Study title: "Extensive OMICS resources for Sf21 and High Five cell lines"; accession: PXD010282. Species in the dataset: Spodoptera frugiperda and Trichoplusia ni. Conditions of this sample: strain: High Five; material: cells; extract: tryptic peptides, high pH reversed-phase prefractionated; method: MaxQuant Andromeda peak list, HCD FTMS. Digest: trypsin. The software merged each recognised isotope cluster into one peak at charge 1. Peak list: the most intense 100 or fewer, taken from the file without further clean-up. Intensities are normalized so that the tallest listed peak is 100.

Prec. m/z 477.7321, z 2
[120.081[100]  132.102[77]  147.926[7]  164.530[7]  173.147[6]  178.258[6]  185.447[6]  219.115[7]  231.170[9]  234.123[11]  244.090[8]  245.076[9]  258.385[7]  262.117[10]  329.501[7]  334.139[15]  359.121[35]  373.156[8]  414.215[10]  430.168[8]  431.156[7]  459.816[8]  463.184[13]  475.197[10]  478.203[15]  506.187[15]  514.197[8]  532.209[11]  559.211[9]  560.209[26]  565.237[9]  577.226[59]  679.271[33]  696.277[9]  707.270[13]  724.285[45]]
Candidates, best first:
#1 FADENFVL (99%)
Chemical formula: C45H63N9O14
Observed mass: 953.450 Da
Peptide ends: one end was not made by the enzyme
Order not shown by the fragments: F1-A2
Labelled peaks:
y1+ +L: 132.102
y2+ +V: 231.170
b2+ +FA: 219.115
b3+ +D: 334.139
b4+ +E: 463.184
b5+ +N: 577.226
b6+ +F: 724.285
b5-H2O+: 559.211
b6-NH3+: 707.270
internal-NF-CO: 234.123
internal-EN: 244.090
internal-DE: 245.076
internal-NF: 262.117
internal-DEN: 359.121
internal-DENF: 506.187
immonium F: 120.081